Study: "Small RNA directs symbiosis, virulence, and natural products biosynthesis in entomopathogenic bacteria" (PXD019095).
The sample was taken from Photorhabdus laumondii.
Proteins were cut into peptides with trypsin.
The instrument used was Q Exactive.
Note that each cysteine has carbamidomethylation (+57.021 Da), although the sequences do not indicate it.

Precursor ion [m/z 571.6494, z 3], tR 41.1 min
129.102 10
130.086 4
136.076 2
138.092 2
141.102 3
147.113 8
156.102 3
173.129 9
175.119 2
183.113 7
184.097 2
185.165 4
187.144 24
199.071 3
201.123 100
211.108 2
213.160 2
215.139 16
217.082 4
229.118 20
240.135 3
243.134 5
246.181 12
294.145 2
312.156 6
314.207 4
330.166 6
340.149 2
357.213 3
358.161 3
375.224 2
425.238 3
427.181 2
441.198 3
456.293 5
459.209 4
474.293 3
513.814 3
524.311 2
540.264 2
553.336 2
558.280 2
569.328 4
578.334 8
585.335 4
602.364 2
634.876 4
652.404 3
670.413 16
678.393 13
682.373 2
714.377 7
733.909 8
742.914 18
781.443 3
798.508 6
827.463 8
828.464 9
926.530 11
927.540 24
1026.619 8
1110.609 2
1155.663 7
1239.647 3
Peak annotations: 129.102 = y1-H2O+, 130.086 = y1-NH3+, 147.113 = y1+, 199.071 = int(ES-H2O), 201.123 = a2+, 211.108 = b2-H2O+, 217.082 = int(ES), 229.118 = b2+, 243.134 = int(LE), 246.181 = y2+, 330.166 = a3+, 340.149 = b3-H2O+, 357.213 = y3-H2O+, 358.161 = b3+, 375.224 = y3+, 425.238 = int(PVVE), 427.181 = b4-H2O+, 459.209 = int(ESIE), 474.293 = y4+, 513.814 = y9++, 524.311 = int(PVVEV), 540.264 = b5-H2O+, 558.280 = b5+, 569.328 = y10-H2O++, 578.334 = y10++, 634.876 = y11++, 652.404 = y6-H2O+, 670.413 = y6+, 678.393 = y12++, 733.909 = y13-H2O++, 742.914 = y13++, 798.508 = y7+, 1026.619 = y9+, 1155.663 = y10+, 1239.647 = b11+
Putative peptide: DLESIEVEKPVVEVK [0.99]
Modified residues: none
Error: +1.2 ppm
Explained intensity: 63%
Backbone bonds with an ion: 11 of 14
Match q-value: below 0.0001
Protein: Trigger factor (tig, Q7N0L2)
Residues: 119-133
Residues whose order the peaks leave open: D1-L2, V7-E8, P10-V11
Likely co-fragmented peptide: TIVLEEPLAR (2+), giving 175.119 = y1+, 215.139 = b2+, 314.207 = b3+, 456.293 = y4+, 585.335 = y5+, 714.377 = y6+, 827.463 = y7+, 926.530 = y8+